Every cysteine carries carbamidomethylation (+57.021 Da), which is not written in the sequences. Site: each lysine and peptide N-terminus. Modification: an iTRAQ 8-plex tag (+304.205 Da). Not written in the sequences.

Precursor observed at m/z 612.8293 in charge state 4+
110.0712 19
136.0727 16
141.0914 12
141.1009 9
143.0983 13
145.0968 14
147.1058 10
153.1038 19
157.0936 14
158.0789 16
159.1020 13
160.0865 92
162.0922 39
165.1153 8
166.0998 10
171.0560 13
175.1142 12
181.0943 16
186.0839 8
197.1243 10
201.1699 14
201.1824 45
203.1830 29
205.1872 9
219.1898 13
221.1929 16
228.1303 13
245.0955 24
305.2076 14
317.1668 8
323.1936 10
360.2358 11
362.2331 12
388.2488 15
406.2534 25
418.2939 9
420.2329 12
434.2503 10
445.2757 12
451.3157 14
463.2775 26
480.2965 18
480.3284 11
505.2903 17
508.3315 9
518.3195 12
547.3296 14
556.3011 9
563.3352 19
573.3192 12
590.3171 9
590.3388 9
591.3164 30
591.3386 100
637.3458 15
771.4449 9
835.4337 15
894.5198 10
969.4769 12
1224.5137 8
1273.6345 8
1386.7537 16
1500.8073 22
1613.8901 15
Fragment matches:
451.3157: y1
508.3315: y2
894.5198: y5
505.2903: y6(2+)
637.3458: y8(2+)
1386.7537: y9
1500.8073: y10
1613.8901: y11
406.2534: b1
463.2775: b2
591.3386: b3
835.4337: b5
445.2757: b2-18
573.3192: b3-18
563.3352: a3
Putative IDs: {"TGQPM[Oxidation]INLYTDRETGK": "firm"}
Molecular formula: C91[13C]14H174N28[15N]2O34S | Calculated mass: 2447.2940 Da | Share of listed intensity explained: 30% | Residues the ladder does not order: P4-M5, Y9-T10, R12-T14

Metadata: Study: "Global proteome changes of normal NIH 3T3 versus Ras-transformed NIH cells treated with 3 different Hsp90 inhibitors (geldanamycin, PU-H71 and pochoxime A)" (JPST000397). The origin of the sample is Mus musculus. Sample conditions: material: cultured fibroblast cells; time: 24 h treatment; medium: DMEM with 10% fetal bovine serum; mixed in run: normal NIH-3T3 and Ras-transformed NIH-3T3 cells treated with vehicle (DMSO), geldanamycin, PU-H71 or pochoxime A. Digestion enzyme: trypsin. The peptides were measured on TripleTOF 5600.